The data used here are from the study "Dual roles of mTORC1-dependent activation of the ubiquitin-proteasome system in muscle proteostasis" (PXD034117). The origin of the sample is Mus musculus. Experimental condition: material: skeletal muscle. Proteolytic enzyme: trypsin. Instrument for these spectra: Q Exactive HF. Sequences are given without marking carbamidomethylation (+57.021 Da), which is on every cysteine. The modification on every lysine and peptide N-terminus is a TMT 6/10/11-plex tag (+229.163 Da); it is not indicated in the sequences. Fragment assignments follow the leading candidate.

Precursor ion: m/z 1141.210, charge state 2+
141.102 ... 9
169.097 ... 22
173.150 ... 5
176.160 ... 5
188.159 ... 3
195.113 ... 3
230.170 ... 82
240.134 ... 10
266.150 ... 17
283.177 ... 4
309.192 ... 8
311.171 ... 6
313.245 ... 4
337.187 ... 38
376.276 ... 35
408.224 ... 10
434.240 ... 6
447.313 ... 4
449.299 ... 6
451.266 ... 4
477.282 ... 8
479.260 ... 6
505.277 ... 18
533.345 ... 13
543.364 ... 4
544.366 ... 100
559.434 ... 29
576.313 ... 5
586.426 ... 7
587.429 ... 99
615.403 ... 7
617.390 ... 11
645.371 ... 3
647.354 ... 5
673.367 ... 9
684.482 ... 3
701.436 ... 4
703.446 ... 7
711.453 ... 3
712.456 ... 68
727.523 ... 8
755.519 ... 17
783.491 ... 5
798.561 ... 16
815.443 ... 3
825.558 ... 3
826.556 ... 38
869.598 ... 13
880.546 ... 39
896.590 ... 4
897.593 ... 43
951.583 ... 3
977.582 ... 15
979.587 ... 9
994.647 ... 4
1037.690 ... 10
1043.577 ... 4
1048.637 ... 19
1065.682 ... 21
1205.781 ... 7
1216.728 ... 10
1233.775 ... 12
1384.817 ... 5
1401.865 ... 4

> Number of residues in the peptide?
18 residues in total.

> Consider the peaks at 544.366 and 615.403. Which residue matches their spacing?
The gap amounts to 71.037; the matching residue is alanine (A) at residue mass 71.037.

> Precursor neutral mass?
A neutral mass of 2280.405 Da follows from (m/z − 1.00728) × 2.

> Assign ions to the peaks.
141.102 is int. PA-CO | 169.097 is int. PA | 230.170 is cleaved tag | 240.134 is int. PAA | 266.150 is int. PAP | 311.171 is int. PAAA | 337.187 is int. APAP | 376.276 is y1 | 408.224 is int. PAAAP | 434.240 is int. PAPAP | 447.313 is y2 | 479.260 is int. PAAAPA | 505.277 is int. PAPAPA | 544.366 is y3 | 559.434 is a1 | 587.429 is b1 | 615.403 is y4 | 617.390 is b9++ | 684.482 is b2 | 701.436 is b11++ | 712.456 is y5 | 727.523 is a3 | 755.519 is b3 | 783.491 is y6 | 798.561 is a4 | 826.556 is b4 | 869.598 is a5 | 880.546 is y7 | 897.593 is b5 | 951.583 is y8 | 994.647 is b6 | 1037.690 is a7 | 1048.637 is y9 | 1065.682 is b7 | 1205.781 is a9 | 1216.728 is y11 | 1233.775 is b9 | 1384.817 is y13 | 1401.865 is b11

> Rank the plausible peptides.
- KPAAAPAPAPAPAPAPAK (confidence 99%)

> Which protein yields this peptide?
Myosin light chain 1/3, skeletal muscle isoform (Myl1, P05977), residues 9 to 26.